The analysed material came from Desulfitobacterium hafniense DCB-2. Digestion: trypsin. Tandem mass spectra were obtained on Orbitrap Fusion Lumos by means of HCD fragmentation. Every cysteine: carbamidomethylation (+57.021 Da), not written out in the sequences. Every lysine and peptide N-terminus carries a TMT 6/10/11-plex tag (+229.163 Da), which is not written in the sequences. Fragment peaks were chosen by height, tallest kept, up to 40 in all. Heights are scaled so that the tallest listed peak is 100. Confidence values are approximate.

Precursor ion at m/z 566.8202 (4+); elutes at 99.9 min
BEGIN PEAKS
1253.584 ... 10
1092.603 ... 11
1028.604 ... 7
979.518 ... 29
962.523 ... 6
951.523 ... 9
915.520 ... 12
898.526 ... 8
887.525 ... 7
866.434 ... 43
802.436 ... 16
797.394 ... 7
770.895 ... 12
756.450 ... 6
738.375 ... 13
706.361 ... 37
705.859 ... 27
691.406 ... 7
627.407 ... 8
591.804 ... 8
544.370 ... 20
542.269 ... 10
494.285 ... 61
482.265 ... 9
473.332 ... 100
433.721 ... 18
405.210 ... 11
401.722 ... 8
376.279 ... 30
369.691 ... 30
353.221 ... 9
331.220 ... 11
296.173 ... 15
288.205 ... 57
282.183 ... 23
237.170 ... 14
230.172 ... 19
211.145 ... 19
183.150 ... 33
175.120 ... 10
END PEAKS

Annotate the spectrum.
376.279	y1 +K
473.332	y2 +P
237.170	y2++
544.370	y3 +A
691.406	y4 +M[+15.9949]
962.523	y7 +AAE
331.220	b1 +T
494.285	b2 +Y
738.375	b4 +PM[+15.9949]
866.434	b6 +AG
979.518	b7 +L
1092.603	b8 +I
627.407	y4-CH4SO
756.450	y5-CH4SO
802.436	y5-H2O
401.722	y5-H2O++
898.526	y7-CH4SO
915.520	b7-CH4SO
1028.604	b8-CH4SO
951.523	a7
183.150	IP-CO internal
211.145	IP internal
282.183	PIA internal
353.221	PIAA internal
482.265	PIAAE internal
230.172	whole tag

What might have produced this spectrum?
1. TYPM[+15.9949]AGLIPIAAEM[+15.9949]APK - 99%